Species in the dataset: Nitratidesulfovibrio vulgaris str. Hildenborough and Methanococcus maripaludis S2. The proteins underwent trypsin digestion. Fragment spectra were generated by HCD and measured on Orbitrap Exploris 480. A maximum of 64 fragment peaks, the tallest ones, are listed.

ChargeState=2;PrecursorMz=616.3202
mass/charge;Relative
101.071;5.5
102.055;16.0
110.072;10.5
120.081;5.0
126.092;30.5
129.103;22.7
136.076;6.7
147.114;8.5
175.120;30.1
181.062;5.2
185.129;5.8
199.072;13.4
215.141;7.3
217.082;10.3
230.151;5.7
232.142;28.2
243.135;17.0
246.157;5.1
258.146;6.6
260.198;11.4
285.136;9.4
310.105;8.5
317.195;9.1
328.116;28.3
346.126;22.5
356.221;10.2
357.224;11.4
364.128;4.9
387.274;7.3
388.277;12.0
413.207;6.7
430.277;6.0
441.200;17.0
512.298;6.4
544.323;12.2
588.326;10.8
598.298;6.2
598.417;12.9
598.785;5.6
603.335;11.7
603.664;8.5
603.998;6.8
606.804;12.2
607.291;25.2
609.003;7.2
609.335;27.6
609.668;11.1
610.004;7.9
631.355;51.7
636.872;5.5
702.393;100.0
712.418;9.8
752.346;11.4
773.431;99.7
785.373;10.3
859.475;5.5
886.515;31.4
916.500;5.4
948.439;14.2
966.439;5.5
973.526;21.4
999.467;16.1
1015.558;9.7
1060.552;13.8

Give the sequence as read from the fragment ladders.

The uncharged mass of the precursor at m/z 616.3202 (2+) is 1230.626 Da.

y series, C-terminal end first, starting from the mass of water plus a proton (19.018):
y1 175.120: +156.102 = R
y2 246.157: +71.037 = A
y3 317.195: +71.038 = A
y4 430.277: +113.082 = L/I
y5 544.323: +114.046 = N
y6 631.355: +87.032 = S
y7 702.393: +71.038 = A
y8 773.431: +71.038 = A
y9 886.515: +113.084 = L/I
y10 1015.558: +129.043 = E
MH+ exceeds the last y ion by 216.08, corresponding to maybe C + L/I, or D + T, or E + S; order not shown

The b-ion series, read from the N-terminus, with a start of 1.007 (one proton):
b2 217.082: +216.075 = maybe C + L/I, or D + T, or E + S; order not shown
b3 346.126: +129.044 = E

Sequence with mass gaps: <216.075>ELAASNLAAR. L stands for leucine or isoleucine, which have the same mass.

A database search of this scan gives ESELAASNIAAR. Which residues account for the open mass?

- ES: calculated 216.075, observed 216.075
Whole peptide: calculated 1230.620 Da, measured 1230.626.

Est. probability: 0.99
Fragment ions: 175.12: y1 +R; 246.16: y2 +A; 317.20: y3 +A; 430.28: y4 +I; 544.32: y5 +N; 631.36: y6 +S; 702.39: y7 +A; 773.43: y8 +A; 886.52: y9 +L; 1015.56: y10 +E; 217.08: b2 +ES; 346.13: b3 +E; 199.07: b2-H2O; 328.12: b3-H2O; 441.20: b4-H2O; 102.06: a1; 185.13: LA internal; 215.14: EL-CO internal; 243.14: EL internal